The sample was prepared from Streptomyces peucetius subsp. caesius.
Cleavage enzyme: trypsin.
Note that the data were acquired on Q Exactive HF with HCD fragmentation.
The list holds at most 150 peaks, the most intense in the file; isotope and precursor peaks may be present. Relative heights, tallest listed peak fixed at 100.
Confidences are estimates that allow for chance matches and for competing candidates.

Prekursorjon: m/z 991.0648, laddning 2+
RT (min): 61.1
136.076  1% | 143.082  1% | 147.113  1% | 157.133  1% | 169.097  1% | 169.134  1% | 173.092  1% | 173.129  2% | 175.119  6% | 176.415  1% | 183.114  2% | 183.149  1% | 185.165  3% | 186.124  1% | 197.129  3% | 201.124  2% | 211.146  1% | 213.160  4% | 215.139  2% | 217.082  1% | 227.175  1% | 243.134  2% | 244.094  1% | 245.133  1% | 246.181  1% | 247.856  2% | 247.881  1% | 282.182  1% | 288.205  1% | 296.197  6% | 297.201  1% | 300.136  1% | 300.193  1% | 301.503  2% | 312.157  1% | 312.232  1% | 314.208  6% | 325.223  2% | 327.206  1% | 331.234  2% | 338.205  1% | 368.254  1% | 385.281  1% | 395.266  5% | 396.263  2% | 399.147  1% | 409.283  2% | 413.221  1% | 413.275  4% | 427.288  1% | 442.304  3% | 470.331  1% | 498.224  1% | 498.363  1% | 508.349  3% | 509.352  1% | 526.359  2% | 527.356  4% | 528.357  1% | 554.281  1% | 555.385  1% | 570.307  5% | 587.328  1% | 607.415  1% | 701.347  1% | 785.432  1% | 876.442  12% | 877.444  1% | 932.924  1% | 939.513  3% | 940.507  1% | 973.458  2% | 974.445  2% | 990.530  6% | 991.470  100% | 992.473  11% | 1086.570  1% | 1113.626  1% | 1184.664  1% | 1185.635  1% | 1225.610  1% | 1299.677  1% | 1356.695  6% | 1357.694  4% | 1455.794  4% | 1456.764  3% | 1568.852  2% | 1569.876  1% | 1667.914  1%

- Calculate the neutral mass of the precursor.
  It is 1980.115 Da, since (m/z − 1.00728) × 2 gives that value.

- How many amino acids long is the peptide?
  19 residues long.

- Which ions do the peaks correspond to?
  y3 at 331.23, y5 at 527.36, y7 at 785.43, y10 at 1113.63, y11 at 1184.66, y12 at 1299.68, y13 at 1356.70, y14 at 1455.79, y15 at 1568.85, y16 at 1667.91, b2 at 213.16, b3 at 314.21, b4 at 413.28, b5 at 526.36, b3-H2O at 296.20, b4-H2O at 395.27, b5-H2O at 508.35, b6-H2O at 607.42, a2 at 185.17, a4 at 385.28, a5 at 498.36, int. GDA at 244.09, int. VTV-H2O at 282.18, int. VTV at 300.19, int. PVK at 325.22, int. PVKA at 396.26, b3-H2O iso1 at 297.20, b5-H2O iso1 at 509.35, y5 iso1 at 528.36, y13 iso1 at 1357.69

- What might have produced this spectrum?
  LVTVLVGDASQIEEPVKAL
Estimated confidence: 99%

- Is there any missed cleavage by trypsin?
  The missed-cleavage count is 1, with no cut after K17.

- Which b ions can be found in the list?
  b2, b3, b4 and b5.